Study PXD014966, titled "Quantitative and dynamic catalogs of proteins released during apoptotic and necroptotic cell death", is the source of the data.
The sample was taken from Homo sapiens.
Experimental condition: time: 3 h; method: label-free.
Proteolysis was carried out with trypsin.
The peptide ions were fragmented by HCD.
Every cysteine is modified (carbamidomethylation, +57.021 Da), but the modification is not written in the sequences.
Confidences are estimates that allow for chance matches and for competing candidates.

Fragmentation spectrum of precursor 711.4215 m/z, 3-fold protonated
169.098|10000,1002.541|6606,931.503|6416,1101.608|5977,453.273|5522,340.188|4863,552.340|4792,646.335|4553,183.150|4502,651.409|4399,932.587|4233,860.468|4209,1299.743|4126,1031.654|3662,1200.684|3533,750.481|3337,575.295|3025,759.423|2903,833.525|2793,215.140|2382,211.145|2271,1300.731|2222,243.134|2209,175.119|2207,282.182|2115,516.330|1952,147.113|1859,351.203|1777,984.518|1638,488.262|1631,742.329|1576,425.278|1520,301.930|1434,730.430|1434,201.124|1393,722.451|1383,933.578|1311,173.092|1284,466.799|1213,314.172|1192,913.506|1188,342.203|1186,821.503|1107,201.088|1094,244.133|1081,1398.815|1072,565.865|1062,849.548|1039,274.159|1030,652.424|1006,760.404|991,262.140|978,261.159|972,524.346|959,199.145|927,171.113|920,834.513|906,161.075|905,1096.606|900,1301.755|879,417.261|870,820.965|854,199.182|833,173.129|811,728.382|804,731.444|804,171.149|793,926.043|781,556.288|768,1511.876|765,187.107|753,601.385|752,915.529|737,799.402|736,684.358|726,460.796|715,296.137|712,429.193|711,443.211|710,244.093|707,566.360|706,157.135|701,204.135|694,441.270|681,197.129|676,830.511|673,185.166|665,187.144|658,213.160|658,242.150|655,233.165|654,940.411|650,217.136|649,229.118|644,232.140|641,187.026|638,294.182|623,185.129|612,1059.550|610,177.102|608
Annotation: {"b2": 169.098, "y10": 1002.541, "y9": 931.503, "y11": 1101.608, "int. IPIE": 453.273, "int. PIE": 340.188, "int. PIELV": 552.340, "y6": 646.335, "int. PI-28": 183.150, "int. PIELVV": 651.409, "b9": 932.587, "y8": 860.468, "y13": 1299.743, "b10": 1031.654, "y12": 1200.684, "y5": 575.295, "y7": 759.423, "int. TL": 215.140, "int. PI": 211.145, "int. IE": 243.134, "b3": 282.182, "y1": 147.113, "y3": 351.203, "y4": 488.262, "int. AT": 173.092, "int. ELV": 342.203, "y14": 1398.815, "int. VV": 199.145, "int. VA": 171.113, "int. VV-28": 171.149, "y18^2+": 926.043, "y2-17": 187.107, "int. ASH": 296.137, "int. LA-28": 157.135, "y2": 204.135, "int. ELVV": 441.270, "int. TL-18": 197.129, "int. LV-28": 185.166, "int. TL-28": 187.144, "int. LV": 213.160, "int. VAA": 242.150, "int. LA": 185.129}
Match: APIPIELVVVVAATLASHFGK
Confidence: very high
Monoisotopic mass: 2131.2405 Da; Error: +1.0 ppm; Intensity explained: 64%; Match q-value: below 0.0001; Organism: Homo sapiens; Observed mass: 2131.243 Da